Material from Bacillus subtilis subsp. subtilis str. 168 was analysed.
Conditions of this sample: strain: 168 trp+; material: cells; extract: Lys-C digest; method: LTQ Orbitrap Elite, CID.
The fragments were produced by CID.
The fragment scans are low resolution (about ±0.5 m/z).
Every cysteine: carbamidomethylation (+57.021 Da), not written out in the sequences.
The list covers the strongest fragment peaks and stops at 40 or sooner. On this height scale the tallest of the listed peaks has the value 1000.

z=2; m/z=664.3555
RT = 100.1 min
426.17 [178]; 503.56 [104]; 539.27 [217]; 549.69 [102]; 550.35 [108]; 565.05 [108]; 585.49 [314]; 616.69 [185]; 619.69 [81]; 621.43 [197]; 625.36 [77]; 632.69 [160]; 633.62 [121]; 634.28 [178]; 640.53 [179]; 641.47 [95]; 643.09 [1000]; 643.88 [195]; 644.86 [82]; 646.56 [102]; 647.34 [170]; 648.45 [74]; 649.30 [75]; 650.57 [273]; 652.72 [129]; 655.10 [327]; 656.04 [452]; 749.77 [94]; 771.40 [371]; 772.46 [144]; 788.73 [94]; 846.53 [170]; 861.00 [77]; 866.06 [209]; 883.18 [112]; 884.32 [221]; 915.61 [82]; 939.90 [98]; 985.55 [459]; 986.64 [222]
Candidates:
1. (carb)-DAITLMTLHAAK (0.70)
2. something unlisted (0.30)
Neutral mass: 1326.696 Da
Fragment annotation: 426.17 [y4 or b4-H2O], 539.27 [y5 or b5-H2O], 585.49 [y11²⁺], 655.10 [precursor-H2O²⁺], 771.40 [y7], 772.46 [y7 M+1], 884.32 [y8 or b8-H2O], 985.55 [y9], 986.64 [y9 M+1]